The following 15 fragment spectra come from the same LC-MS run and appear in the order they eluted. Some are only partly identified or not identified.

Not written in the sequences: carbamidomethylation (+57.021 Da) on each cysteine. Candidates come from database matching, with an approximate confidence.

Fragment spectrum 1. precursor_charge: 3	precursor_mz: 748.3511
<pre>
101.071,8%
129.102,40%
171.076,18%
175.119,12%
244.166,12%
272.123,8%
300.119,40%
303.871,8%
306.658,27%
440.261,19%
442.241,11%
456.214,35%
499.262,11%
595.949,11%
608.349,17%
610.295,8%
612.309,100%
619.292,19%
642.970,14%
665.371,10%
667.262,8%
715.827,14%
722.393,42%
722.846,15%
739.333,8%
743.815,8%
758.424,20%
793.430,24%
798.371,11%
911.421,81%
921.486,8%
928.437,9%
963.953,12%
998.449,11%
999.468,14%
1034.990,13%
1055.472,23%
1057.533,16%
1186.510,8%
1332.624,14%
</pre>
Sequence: GKMISAGLP(ox)GEMGSP(ox)GEP(ox)GPP(ox)GR, probability 0.65
Identified fragments:
<pre>
101.071,8% <none>
129.102,40% <none>
171.076,18% <int P(ox)G>
175.119,12% <y1>
244.166,12% <none>
272.123,8% <none>
300.119,40% <int P(ox)GE>
303.871,8% <none>
306.658,27% <y6++>
440.261,19% <none>
442.241,11% <y4>
456.214,35% <y9++>
499.262,11% <y5>
595.949,11% <none>
608.349,17% <none>
610.295,8% <none>
612.309,100% <y6>
619.292,19% <none>
642.970,14% <y20+++>
665.371,10% <none>
667.262,8% <none>
715.827,14% <none>
722.393,42% <none>
722.846,15% <none>
739.333,8% <none>
743.815,8% <none>
758.424,20% <b8>
793.430,24% <none>
798.371,11% <y8>
911.421,81% <y9>
921.486,8% <none>
928.437,9% <none>
963.953,12% <y20++>
998.449,11% <y10>
999.468,14% <none>
1034.990,13% <none>
1055.472,23% <y11>
1057.533,16% <b11>
1186.510,8% <y12>
1332.624,14% <b14>
</pre>

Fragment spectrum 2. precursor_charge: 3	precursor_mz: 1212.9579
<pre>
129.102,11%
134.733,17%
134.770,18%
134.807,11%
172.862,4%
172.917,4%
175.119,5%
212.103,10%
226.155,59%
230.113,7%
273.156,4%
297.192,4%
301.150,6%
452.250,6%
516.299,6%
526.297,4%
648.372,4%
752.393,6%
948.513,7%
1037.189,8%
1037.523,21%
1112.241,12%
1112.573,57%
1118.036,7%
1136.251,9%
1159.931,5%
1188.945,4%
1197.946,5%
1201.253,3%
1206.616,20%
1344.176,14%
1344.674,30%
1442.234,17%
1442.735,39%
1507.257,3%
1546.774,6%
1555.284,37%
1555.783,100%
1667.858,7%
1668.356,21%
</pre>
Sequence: ASAAPKPEPVPVQKPTVTSVCSETSQELAEGQRR with an M+2 precursor, probability 0.60
Identified fragments:
<pre>
129.102,11% <none>
134.733,17% <none>
134.770,18% <none>
134.807,11% <none>
172.862,4% <none>
172.917,4% <none>
175.119,5% <y1>
212.103,10% <b3-H2O>
226.155,59% <none>
230.113,7% <b3>
273.156,4% <a4>
297.192,4% <int APK>
301.150,6% <b4>
452.250,6% <int PKPE>
516.299,6% <y4>
526.297,4% <b6>
648.372,4% <int PKPEPV>
752.393,6% <b8>
948.513,7% <b10>
1037.189,8% <none>
1037.523,21% <none>
1112.241,12% <none>
1112.573,57% <none>
1118.036,7% <y20++>
1136.251,9% <none>
1159.931,5% <none>
1188.945,4% <none>
1197.946,5% <none>
1201.253,3% <none>
1206.616,20% <precursor-NH3+++>
1344.176,14% <y24++>
1344.674,30% <y24++ iso1>
1442.234,17% <y26++>
1442.735,39% <y26++ iso1>
1507.257,3% <none>
1546.774,6% <y28-NH3++>
1555.284,37% <y28++>
1555.783,100% <y28++ iso1>
1667.858,7% <y30++>
1668.356,21% <y30++ iso1>
</pre>

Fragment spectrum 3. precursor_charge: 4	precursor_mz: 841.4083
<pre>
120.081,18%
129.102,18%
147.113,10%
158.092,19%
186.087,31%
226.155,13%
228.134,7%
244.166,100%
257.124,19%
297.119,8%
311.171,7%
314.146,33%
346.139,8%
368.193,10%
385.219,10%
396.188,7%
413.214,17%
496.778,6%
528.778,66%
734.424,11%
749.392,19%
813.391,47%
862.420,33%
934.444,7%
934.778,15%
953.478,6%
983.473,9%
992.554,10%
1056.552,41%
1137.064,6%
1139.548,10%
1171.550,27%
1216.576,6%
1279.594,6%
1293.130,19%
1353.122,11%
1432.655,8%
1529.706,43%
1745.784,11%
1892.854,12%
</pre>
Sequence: NAAGVFSEPSESTGAITARDEVDPPRISM(ox)DPK with an M+2 precursor, probability 0.80
Identified fragments:
<pre>
120.081,18% <immonium F>
129.102,18% <y1-H2O>
147.113,10% <y1>
158.092,19% <a2>
186.087,31% <b2>
226.155,13% <y2-H2O>
228.134,7% <int AGV>
244.166,100% <y2>
257.124,19% <b3>
297.119,8% <b4-NH3>
311.171,7% <none>
314.146,33% <b4>
346.139,8% <none>
368.193,10% <none>
385.219,10% <a5>
396.188,7% <b5-NH3>
413.214,17% <b5>
496.778,6% <y9-CH4SO++>
528.778,66% <y9++>
734.424,11% <none>
749.392,19% <none>
813.391,47% <none>
862.420,33% <y24+++>
934.444,7% <y26+++>
934.778,15% <y26+++ iso1>
953.478,6% <none>
983.473,9% <y27+++>
992.554,10% <y9-CH4SO>
1056.552,41% <y9>
1137.064,6% <none>
1139.548,10% <none>
1171.550,27% <none>
1216.576,6% <none>
1279.594,6% <none>
1293.130,19% <y24++>
1353.122,11% <none>
1432.655,8% <none>
1529.706,43% <none>
1745.784,11% <none>
1892.854,12% <none>
</pre>

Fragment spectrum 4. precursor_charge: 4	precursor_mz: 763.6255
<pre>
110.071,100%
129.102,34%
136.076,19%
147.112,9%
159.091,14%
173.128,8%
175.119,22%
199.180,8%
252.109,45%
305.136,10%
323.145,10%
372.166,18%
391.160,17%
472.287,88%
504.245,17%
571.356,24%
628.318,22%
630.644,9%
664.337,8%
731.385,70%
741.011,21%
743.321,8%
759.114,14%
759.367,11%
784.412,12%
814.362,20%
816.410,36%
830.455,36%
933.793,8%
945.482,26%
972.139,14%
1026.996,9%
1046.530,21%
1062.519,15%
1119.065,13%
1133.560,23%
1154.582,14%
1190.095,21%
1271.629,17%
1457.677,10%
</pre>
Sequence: HNAWYAALATRPGCKGYSTDVCVPISR with an M+1 precursor, probability 0.99
Mods: only the fixed ones
Stretches of unproven order: H1-N2, T10-R11, P12-Y17, P24-S26
Identified fragments:
<pre>
110.071,100% <immonium H>
129.102,34% <none>
136.076,19% <immonium Y>
147.112,9% <none>
159.091,14% <immonium W>
173.128,8% <none>
175.119,22% <y1>
199.180,8% <none>
252.109,45% <b2>
305.136,10% <b3-H2O>
323.145,10% <b3>
372.166,18% <b6++>
391.160,17% <none>
472.287,88% <y4>
504.245,17% <none>
571.356,24% <y5>
628.318,22% <b11++>
630.644,9% <none>
664.337,8% <none>
731.385,70% <y6>
741.011,21% <b20+++>
743.321,8% <b6>
759.114,14% <precursor-NH3++++>
759.367,11% <precursor-NH3++++ iso1>
784.412,12% <none>
814.362,20% <b7>
816.410,36% <none>
830.455,36% <y7>
933.793,8% <y25+++>
945.482,26% <y8>
972.139,14% <none>
1026.996,9% <y18++>
1046.530,21% <y9>
1062.519,15% <y19++>
1119.065,13% <y20++>
1133.560,23% <y10>
1154.582,14% <y21++>
1190.095,21% <y22++>
1271.629,17% <y23++>
1457.677,10% <none>
</pre>

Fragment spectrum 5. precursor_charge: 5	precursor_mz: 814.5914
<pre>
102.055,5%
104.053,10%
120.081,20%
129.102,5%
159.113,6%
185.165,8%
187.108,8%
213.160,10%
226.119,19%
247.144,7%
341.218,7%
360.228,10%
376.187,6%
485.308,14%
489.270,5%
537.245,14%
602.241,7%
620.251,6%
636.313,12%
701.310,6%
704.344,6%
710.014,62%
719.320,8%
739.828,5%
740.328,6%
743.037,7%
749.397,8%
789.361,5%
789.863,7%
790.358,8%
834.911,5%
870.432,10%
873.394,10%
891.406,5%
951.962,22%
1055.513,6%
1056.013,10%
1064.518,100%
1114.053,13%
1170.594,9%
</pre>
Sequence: VSGSSDSVATMNSEEFVLVPQYADDNSTKHEEKPQLK with an M+2 precursor, probability 0.90
Mods: none
Stretches of unproven order: V1-S2, G3-S7, M11-V17, P20-Q21, D24-K33, P34-K37
Identified fragments:
<pre>
102.055,5% <immonium E>
104.053,10% <immonium M>
120.081,20% <immonium F>
129.102,5% <y1-H2O>
159.113,6% <a2>
185.165,8% <int VL-CO>
187.108,8% <b2>
213.160,10% <int VL>
226.119,19% <b3-H2O>
247.144,7% <int FV>
341.218,7% <none>
360.228,10% <int FVL>
376.187,6% <int EFV>
485.308,14% <y4>
489.270,5% <int EFVL>
537.245,14% <none>
602.241,7% <b7-H2O>
620.251,6% <b7>
636.313,12% <none>
701.310,6% <b8-H2O>
704.344,6% <none>
710.014,62% <y18+++>
719.320,8% <b8>
739.828,5% <none>
740.328,6% <none>
743.037,7% <y19+++>
749.397,8% <none>
789.361,5% <none>
789.863,7% <none>
790.358,8% <b9>
834.911,5% <y14++>
870.432,10% <y15++>
873.394,10% <b10-H2O>
891.406,5% <b10>
951.962,22% <y16++>
1055.513,6% <y18-H2O++>
1056.013,10% <y18-NH3++>
1064.518,100% <y18++>
1114.053,13% <y19++>
1170.594,9% <y20++>
</pre>

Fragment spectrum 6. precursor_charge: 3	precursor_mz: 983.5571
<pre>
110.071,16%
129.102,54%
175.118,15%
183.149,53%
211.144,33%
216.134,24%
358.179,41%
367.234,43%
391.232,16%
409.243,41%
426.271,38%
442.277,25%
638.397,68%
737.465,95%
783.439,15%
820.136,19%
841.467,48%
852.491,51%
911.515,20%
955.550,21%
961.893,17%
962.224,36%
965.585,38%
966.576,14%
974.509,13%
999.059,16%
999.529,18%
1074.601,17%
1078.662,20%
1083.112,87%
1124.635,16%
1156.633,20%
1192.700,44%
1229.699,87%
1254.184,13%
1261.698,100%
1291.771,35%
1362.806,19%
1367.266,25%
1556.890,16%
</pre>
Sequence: SKPIPIM(ox)PASPQKGHAVNLLDVPVPVAR with an M+1 precursor, probability 0.98
Mods: oxidation on M7
Stretches of unproven order: S1-K2, P3-I4, P5-I6, P8-A9, P11-K13, G14-H15, P23-V24, P25-A27
Identified fragments:
<pre>
110.071,16% <immonium H>
129.102,54% <none>
175.118,15% <y1>
183.149,53% <int PI-CO>
211.144,33% <int PI>
216.134,24% <b2>
358.179,41% <int PIM(ox)>
367.234,43% <int VPVA>
391.232,16% <none>
409.243,41% <b4-NH3>
426.271,38% <b4>
442.277,25% <y4>
638.397,68% <y6>
737.465,95% <y7>
783.439,15% <b7>
820.136,19% <none>
841.467,48% <none>
852.491,51% <y8>
911.515,20% <y26+++>
955.550,21% <y18++>
961.893,17% <precursor-CH4SO+++>
962.224,36% <precursor-CH4SO+++ iso1>
965.585,38% <y9>
966.576,14% <none>
974.509,13% <none>
999.059,16% <y19++>
999.529,18% <none>
1074.601,17% <y21-NH3++>
1078.662,20% <y10>
1083.112,87% <y21++>
1124.635,16% <y22-CH4SO++>
1156.633,20% <y22++>
1192.700,44% <y11>
1229.699,87% <y24-CH4SO++>
1254.184,13% <none>
1261.698,100% <y24++>
1291.771,35% <y12>
1362.806,19% <y13>
1367.266,25% <none>
1556.890,16% <y15>
</pre>

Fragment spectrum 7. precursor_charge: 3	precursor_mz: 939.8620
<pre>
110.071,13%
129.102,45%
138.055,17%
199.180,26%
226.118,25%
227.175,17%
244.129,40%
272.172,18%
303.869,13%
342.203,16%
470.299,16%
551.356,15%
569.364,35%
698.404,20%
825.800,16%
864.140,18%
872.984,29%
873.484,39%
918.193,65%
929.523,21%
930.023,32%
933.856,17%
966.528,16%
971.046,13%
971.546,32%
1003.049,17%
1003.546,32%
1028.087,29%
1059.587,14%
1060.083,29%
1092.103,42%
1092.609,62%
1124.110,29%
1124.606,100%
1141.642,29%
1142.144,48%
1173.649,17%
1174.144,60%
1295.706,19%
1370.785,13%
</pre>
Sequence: LLDKVELM(ox)LPEKLRPLYNHPAGPR with an M+2 precursor, probability 0.85
Mods: oxidation on M8
Stretches of unproven order: P10-G22, P23-R24
Identified fragments:
<pre>
110.071,13% <immonium H>
129.102,45% <none>
138.055,17% <none>
199.180,26% <a2>
226.118,25% <int PAG>
227.175,17% <b2>
244.129,40% <none>
272.172,18% <y2>
303.869,13% <none>
342.203,16% <b3>
470.299,16% <b4>
551.356,15% <b5-H2O>
569.364,35% <b5>
698.404,20% <b6>
825.800,16% <none>
864.140,18% <none>
872.984,29% <y15++>
873.484,39% <y15++ iso1>
918.193,65% <none>
929.523,21% <y16++>
930.023,32% <y16++ iso1>
933.856,17% <none>
966.528,16% <none>
971.046,13% <y17-CH4SO++>
971.546,32% <y17-CH4SO++ iso1>
1003.049,17% <y17++>
1003.546,32% <y17++ iso1>
1028.087,29% <none>
1059.587,14% <y18++>
1060.083,29% <y18++ iso1>
1092.103,42% <y19-CH4SO++>
1092.609,62% <y19-CH4SO++ iso1>
1124.110,29% <y19++>
1124.606,100% <y19++ iso1>
1141.642,29% <y20-CH4SO++>
1142.144,48% <y20-CH4SO++ iso1>
1173.649,17% <y20++>
1174.144,60% <y20++ iso1>
1295.706,19% <none>
1370.785,13% <none>
</pre>

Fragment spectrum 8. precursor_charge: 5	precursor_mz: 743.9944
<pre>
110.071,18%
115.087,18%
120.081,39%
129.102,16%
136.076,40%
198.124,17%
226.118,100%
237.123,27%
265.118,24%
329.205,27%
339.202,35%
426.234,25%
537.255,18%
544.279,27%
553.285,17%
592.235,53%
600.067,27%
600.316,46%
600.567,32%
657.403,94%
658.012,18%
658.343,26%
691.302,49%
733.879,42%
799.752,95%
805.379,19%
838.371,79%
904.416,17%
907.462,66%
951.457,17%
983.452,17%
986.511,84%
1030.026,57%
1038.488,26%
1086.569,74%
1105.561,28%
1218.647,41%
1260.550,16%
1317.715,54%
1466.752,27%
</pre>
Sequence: SSSLPHANLPTLVPQ(deam)LSPSALHPHCGSGTLPSRLGK with an M+1 precursor, probability 0.80 / SSSLPHANLPTLVPQLSPSALHPHCGSGTLPSRLGK with an M+2 precursor, probability 0.10
Either deamidation, or the instrument picked a heavier isotope.
Identified fragments under the best match:
<pre>
110.071,18% <immonium H>
115.087,18% <none>
120.081,39% <none>
129.102,16% <y1-H2O>
136.076,40% <none>
198.124,17% <none>
226.118,100% <none>
237.123,27% <none>
265.118,24% <none>
329.205,27% <y6++>
339.202,35% <y10+++>
426.234,25% <int NLPT>
537.255,18% <none>
544.279,27% <b11-H2O++>
553.285,17% <b11++>
592.235,53% <none>
600.067,27% <none>
600.316,46% <none>
600.567,32% <none>
657.403,94% <y6>
658.012,18% <y19+++>
658.343,26% <y19+++ iso1>
691.302,49% <none>
733.879,42% <y14++>
799.752,95% <none>
805.379,19% <none>
838.371,79% <none>
904.416,17% <none>
907.462,66% <b9>
951.457,17% <none>
983.452,17% <none>
986.511,84% <y19++>
1030.026,57% <y20++>
1038.488,26% <none>
1086.569,74% <y21++>
1105.561,28% <b11>
1218.647,41% <b12>
1260.550,16% <none>
1317.715,54% <b13>
1466.752,27% <y14>
</pre>

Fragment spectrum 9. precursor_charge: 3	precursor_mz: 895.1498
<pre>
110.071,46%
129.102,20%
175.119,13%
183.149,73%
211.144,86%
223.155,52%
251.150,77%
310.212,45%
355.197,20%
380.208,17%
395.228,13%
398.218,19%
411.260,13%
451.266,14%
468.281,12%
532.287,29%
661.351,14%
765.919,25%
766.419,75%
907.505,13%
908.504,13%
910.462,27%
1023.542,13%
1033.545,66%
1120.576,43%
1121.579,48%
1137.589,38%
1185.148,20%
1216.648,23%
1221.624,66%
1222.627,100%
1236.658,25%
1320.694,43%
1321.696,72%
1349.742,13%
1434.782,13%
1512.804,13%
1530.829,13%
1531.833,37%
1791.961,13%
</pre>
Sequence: HLFLTSKPM(ox)VYLVNLSEKDYIR with an M+1 precursor, probability 0.90
Mods: oxidation on M9
Stretches of unproven order: H1-L2, L4-V10, S16-D19, Y20-I21
Identified fragments:
<pre>
110.071,46% <immonium H>
129.102,20% <none>
175.119,13% <y1>
183.149,73% <none>
211.144,86% <none>
223.155,52% <a2>
251.150,77% <b2>
310.212,45% <none>
355.197,20% <none>
380.208,17% <b3-H2O>
395.228,13% <none>
398.218,19% <b3>
411.260,13% <none>
451.266,14% <y3>
468.281,12% <none>
532.287,29% <none>
661.351,14% <none>
765.919,25% <none>
766.419,75% <none>
907.505,13% <b8-NH3>
908.504,13% <b8-NH3 iso1>
910.462,27% <y7>
1023.542,13% <y8>
1033.545,66% <none>
1120.576,43% <none>
1121.579,48% <none>
1137.589,38% <y9>
1185.148,20% <none>
1216.648,23% <y20++>
1221.624,66% <none>
1222.627,100% <none>
1236.658,25% <y10>
1320.694,43% <none>
1321.696,72% <none>
1349.742,13% <y11>
1434.782,13% <none>
1512.804,13% <y12>
1530.829,13% <none>
1531.833,37% <none>
1791.961,13% <y15-CH4SO>
</pre>

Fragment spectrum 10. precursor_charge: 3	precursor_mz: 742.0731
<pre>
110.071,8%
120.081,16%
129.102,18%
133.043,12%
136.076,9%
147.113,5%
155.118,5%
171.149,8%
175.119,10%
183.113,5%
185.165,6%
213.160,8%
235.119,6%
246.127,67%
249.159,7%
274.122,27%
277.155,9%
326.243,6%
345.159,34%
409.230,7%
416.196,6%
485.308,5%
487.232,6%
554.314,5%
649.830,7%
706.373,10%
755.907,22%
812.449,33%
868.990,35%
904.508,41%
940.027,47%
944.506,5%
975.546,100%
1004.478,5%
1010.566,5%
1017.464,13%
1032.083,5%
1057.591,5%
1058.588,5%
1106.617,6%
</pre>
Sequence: CLAAALIVLTESGRSAHQVAR with an M+1 precursor, probability 0.99
Mods: only the fixed ones
Stretches of unproven order: T10-A20
Identified fragments:
<pre>
110.071,8% <immonium H>
120.081,16% <none>
129.102,18% <none>
133.043,12% <a1>
136.076,9% <none>
147.113,5% <none>
155.118,5% <none>
171.149,8% <none>
175.119,10% <y1>
183.113,5% <none>
185.165,6% <int IV-CO>
213.160,8% <int IV>
235.119,6% <none>
246.127,67% <a2>
249.159,7% <none>
274.122,27% <b2>
277.155,9% <none>
326.243,6% <int LIV>
345.159,34% <b3>
409.230,7% <none>
416.196,6% <b4>
485.308,5% <none>
487.232,6% <b5>
554.314,5% <none>
649.830,7% <y12++>
706.373,10% <y13++>
755.907,22% <y14++>
812.449,33% <y15++>
868.990,35% <y16++>
904.508,41% <y17++>
940.027,47% <y18++>
944.506,5% <none>
975.546,100% <y19++>
1004.478,5% <none>
1010.566,5% <none>
1017.464,13% <none>
1032.083,5% <y20++>
1057.591,5% <none>
1058.588,5% <none>
1106.617,6% <none>
</pre>

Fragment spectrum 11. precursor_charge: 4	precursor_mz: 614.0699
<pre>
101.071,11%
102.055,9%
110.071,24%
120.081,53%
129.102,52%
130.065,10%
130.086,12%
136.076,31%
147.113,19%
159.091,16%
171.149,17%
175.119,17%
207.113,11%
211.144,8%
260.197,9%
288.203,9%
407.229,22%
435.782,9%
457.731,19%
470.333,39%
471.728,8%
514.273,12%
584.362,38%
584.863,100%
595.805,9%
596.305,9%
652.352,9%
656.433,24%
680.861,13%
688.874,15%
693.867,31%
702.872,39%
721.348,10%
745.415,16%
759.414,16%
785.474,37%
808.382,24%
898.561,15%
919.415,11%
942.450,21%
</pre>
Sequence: RFGLNIDRW(diox)LTIQSGEQPYK, probability 0.35
Identified fragments:
<pre>
101.071,11% <immonium Q>
102.055,9% <immonium E>
110.071,24% <none>
120.081,53% <immonium F>
129.102,52% <y1-H2O>
130.065,10% <none>
130.086,12% <y1-NH3>
136.076,31% <immonium Y>
147.113,19% <y1>
159.091,16% <immonium W>
171.149,17% <none>
175.119,17% <none>
207.113,11% <none>
211.144,8% <none>
260.197,9% <none>
288.203,9% <none>
407.229,22% <y3>
435.782,9% <none>
457.731,19% <none>
470.333,39% <none>
471.728,8% <none>
514.273,12% <none>
584.362,38% <none>
584.863,100% <none>
595.805,9% <b9++>
596.305,9% <b9++ iso1>
652.352,9% <b10++>
656.433,24% <none>
680.861,13% <none>
688.874,15% <none>
693.867,31% <b11-H2O++>
702.872,39% <b11++>
721.348,10% <y6>
745.415,16% <none>
759.414,16% <b12++>
785.474,37% <none>
808.382,24% <y7>
898.561,15% <none>
919.415,11% <y8-NH3>
942.450,21% <none>
</pre>

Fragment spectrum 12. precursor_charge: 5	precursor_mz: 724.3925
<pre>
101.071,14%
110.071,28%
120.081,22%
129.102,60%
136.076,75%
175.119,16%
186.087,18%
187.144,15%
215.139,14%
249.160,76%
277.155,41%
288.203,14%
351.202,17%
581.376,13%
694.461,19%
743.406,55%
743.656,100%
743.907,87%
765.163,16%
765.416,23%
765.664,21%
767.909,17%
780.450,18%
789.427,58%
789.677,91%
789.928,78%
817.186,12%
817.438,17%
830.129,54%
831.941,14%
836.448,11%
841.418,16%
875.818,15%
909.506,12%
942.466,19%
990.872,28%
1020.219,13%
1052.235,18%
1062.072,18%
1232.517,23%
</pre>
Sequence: YLGQPSPFTHPHLLRPGEVTPGLSQVEYALRR with an M+2 precursor, probability 0.75
Identified fragments:
<pre>
101.071,14% <immonium Q>
110.071,28% <immonium H>
120.081,22% <immonium F>
129.102,60% <none>
136.076,75% <immonium Y>
175.119,16% <y1>
186.087,18% <int GQ>
187.144,15% <none>
215.139,14% <none>
249.160,76% <a2>
277.155,41% <b2>
288.203,14% <none>
351.202,17% <none>
581.376,13% <none>
694.461,19% <none>
743.406,55% <none>
743.656,100% <none>
743.907,87% <none>
765.163,16% <none>
765.416,23% <none>
765.664,21% <none>
767.909,17% <none>
780.450,18% <none>
789.427,58% <none>
789.677,91% <none>
789.928,78% <none>
817.186,12% <none>
817.438,17% <none>
830.129,54% <y22+++>
831.941,14% <none>
836.448,11% <none>
841.418,16% <none>
875.818,15% <y23+++>
909.506,12% <y24+++>
942.466,19% <none>
990.872,28% <y26+++>
1020.219,13% <none>
1052.235,18% <y28+++>
1062.072,18% <none>
1232.517,23% <none>
</pre>

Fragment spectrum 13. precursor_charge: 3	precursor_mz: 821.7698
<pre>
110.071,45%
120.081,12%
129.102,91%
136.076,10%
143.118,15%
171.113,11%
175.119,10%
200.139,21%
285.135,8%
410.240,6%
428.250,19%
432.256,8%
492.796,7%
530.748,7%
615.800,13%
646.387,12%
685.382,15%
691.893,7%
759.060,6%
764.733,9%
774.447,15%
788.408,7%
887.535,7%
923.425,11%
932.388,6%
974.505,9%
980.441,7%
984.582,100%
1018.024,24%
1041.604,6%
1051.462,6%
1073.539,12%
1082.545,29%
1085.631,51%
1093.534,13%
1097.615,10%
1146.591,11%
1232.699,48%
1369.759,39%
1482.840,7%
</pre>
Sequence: VAKESGYNMIHFTPLQTLGLSR with an M+1 precursor, probability 0.99
Mods: none
Stretches of unproven order: G6-M9, T17-L18, G19-S21
Identified fragments:
<pre>
110.071,45% <immonium H>
120.081,12% <immonium F>
129.102,91% <none>
136.076,10% <immonium Y>
143.118,15% <a2>
171.113,11% <b2>
175.119,10% <y1>
200.139,21% <int AK>
285.135,8% <int HF>
410.240,6% <b4-H2O>
428.250,19% <b4>
432.256,8% <y4>
492.796,7% <y9++>
530.748,7% <none>
615.800,13% <b11++>
646.387,12% <y6>
685.382,15% <y12++>
691.893,7% <none>
759.060,6% <none>
764.733,9% <y20+++>
774.447,15% <y7>
788.408,7% <y21+++>
887.535,7% <y8>
923.425,11% <none>
932.388,6% <none>
974.505,9% <y17++>
980.441,7% <b9>
984.582,100% <y9>
1018.024,24% <y18++>
1041.604,6% <none>
1051.462,6% <none>
1073.539,12% <y19-H2O++>
1082.545,29% <y19++>
1085.631,51% <y10>
1093.534,13% <b10>
1097.615,10% <none>
1146.591,11% <y20++>
1232.699,48% <y11>
1369.759,39% <y12>
1482.840,7% <y13>
</pre>

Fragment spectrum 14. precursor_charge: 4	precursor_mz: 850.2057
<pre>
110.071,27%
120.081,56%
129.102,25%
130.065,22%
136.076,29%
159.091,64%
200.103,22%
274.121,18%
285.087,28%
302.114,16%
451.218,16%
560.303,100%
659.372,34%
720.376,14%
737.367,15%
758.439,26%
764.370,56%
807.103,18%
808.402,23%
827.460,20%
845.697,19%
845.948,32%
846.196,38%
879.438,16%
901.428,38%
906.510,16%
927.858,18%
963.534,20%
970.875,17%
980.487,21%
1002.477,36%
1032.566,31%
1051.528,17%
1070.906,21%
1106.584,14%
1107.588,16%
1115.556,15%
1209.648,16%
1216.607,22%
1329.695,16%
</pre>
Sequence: WDGQETTLVRELIDGKLILTLTHGTAVCTR with an M+1 precursor, probability 0.90
Mods: only the fixed ones
Stretches of unproven order: G3-Q4, T6-I18, G24-R30
Identified fragments:
<pre>
110.071,27% <immonium H>
120.081,56% <none>
129.102,25% <none>
130.065,22% <none>
136.076,29% <none>
159.091,64% <immonium W>
200.103,22% <none>
274.121,18% <a2>
285.087,28% <none>
302.114,16% <b2>
451.218,16% <y8++>
560.303,100% <none>
659.372,34% <none>
720.376,14% <none>
737.367,15% <none>
758.439,26% <none>
764.370,56% <y7>
807.103,18% <none>
808.402,23% <none>
827.460,20% <none>
845.697,19% <precursor-NH3++++>
845.948,32% <precursor-NH3++++ iso1>
846.196,38% <precursor-NH3++++ iso2>
879.438,16% <none>
901.428,38% <y8>
906.510,16% <none>
927.858,18% <y25+++>
963.534,20% <none>
970.875,17% <y26+++>
980.487,21% <none>
1002.477,36% <y9>
1032.566,31% <y28+++>
1051.528,17% <none>
1070.906,21% <y29+++>
1106.584,14% <none>
1107.588,16% <none>
1115.556,15% <y10>
1209.648,16% <none>
1216.607,22% <y11>
1329.695,16% <y12>
</pre>

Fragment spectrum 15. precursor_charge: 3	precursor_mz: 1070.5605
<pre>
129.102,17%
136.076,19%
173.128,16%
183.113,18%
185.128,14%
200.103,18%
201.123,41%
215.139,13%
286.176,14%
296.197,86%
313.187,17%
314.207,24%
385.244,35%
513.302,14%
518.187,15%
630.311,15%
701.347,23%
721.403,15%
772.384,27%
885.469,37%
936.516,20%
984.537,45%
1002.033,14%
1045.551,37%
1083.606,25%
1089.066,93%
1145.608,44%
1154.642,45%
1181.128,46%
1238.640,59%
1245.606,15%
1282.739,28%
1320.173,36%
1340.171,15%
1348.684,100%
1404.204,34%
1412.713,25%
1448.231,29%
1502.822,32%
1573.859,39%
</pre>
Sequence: VTIAQGYDALSSMANIAGYKAVVLAANHFGR with an M+1 precursor, probability 0.99
Mods: none
Stretches of unproven order: V1-T2, A14-I16, G18-Y19, N27-R31
Identified fragments:
<pre>
129.102,17% <none>
136.076,19% <immonium Y>
173.128,16% <a2>
183.113,18% <b2-H2O>
185.128,14% <int IA>
200.103,18% <int AQ>
201.123,41% <b2>
215.139,13% <int TI>
286.176,14% <int TIA>
296.197,86% <b3-H2O>
313.187,17% <int IAQ>
314.207,24% <b3>
385.244,35% <b4>
513.302,14% <b5>
518.187,15% <none>
630.311,15% <y5>
701.347,23% <y6>
721.403,15% <none>
772.384,27% <y7>
885.469,37% <y8>
936.516,20% <y18++>
984.537,45% <y9>
1002.033,14% <y19++>
1045.551,37% <y20++>
1083.606,25% <y10>
1089.066,93% <y21++>
1145.608,44% <y22++>
1154.642,45% <y11>
1181.128,46% <y23++>
1238.640,59% <y24++>
1245.606,15% <none>
1282.739,28% <y12>
1320.173,36% <y25++>
1340.171,15% <y26-NH3++>
1348.684,100% <y26++>
1404.204,34% <y27-NH3++>
1412.713,25% <y27++>
1448.231,29% <y28++>
1502.822,32% <y14>
1573.859,39% <y15>
</pre>

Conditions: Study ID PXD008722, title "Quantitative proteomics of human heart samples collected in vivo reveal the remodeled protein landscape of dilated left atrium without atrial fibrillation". The sample material stems from Homo sapiens. Recorded for this sample: material: right atrium biopsy; clinical group: mitral valve regurgitation; fraction: 6. Enzyme used for proteolysis: trypsin. Tandem mass spectra were obtained on Q Exactive by means of HCD fragmentation.